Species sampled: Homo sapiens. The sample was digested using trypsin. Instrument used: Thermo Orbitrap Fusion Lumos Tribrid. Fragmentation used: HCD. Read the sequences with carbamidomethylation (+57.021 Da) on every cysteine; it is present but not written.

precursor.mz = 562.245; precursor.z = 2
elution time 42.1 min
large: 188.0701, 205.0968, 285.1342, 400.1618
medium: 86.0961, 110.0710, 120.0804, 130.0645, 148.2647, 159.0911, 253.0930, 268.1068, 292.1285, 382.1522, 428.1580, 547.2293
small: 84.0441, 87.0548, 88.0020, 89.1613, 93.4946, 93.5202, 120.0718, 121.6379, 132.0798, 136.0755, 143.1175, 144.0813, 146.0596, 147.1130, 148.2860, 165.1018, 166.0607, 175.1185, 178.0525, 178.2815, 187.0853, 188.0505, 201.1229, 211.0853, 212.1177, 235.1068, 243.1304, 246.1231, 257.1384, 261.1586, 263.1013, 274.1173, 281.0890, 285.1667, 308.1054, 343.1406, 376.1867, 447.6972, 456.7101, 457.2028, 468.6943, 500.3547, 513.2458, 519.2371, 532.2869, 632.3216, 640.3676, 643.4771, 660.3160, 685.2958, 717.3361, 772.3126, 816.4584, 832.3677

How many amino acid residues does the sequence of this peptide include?
Residue count: 9.

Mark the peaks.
[(205.0968, "y1+ +W"), (292.1285, "y2+ +S"), (285.1342, "b2+ +FH"), (400.1618, "b3+ +D"), (547.2293, "b4+ +F"), (274.1173, "b4++"), (660.3160, "b5+ +L"), (717.3361, "b6+ +G"), (832.3677, "b7+ +D"), (187.0853, "y1-H2O+"), (382.1522, "b3-H2O+"), (257.1384, "a2+"), (519.2371, "a4+"), (632.3216, "a5+"), (235.1068, "DF-CO internal"), (253.0930, "HD internal"), (261.1586, "FL internal"), (263.1013, "DF internal"), (376.1867, "DFL internal"), (513.2458, "HDFL internal"), (86.0961, "immonium L/I"), (110.0710, "immonium H"), (120.0804, "immonium F"), (159.0911, "immonium W")]

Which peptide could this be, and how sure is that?
FHDFLGDSW - almost certain

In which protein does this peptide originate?
Peroxiredoxin-6 (PRDX6, P30041), residues 25 to 33.